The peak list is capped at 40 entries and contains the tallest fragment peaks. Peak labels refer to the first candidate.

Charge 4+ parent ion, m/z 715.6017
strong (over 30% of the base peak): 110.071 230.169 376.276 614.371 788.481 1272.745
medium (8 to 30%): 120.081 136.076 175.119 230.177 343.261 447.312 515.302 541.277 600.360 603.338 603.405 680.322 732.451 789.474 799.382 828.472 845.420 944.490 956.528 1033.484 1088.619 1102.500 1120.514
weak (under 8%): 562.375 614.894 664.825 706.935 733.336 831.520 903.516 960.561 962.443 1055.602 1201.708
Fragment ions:
- Imm-H, 110.07
- Imm-F, 120.08
- Imm-Y, 136.08
- y1, 175.12
- cleaved tag, 230.17
- b3, 515.30
- b11++, 664.83
- y6, 733.34
- y20-H2O++, 1120.51
Best hit: (tmt)-GIDSEGHAANFVETEQIVHYSGNR [60%]
Measured neutral mass: 2858.378 Da
Probably co-isolated: (tmt)-NYEYYASHVPESVK(tmt) (3+, m/z 715.37): y1 376.28, y3 562.38, b4 799.38, b5 962.44, b6 1033.48

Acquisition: This one is from Mus musculus. Sample details: strain: C57BL/6N; sex: male and female mixed in TMT set. Proteolytic enzyme: trypsin. Data were collected with HCD fragmentation on Orbitrap Exploris 240.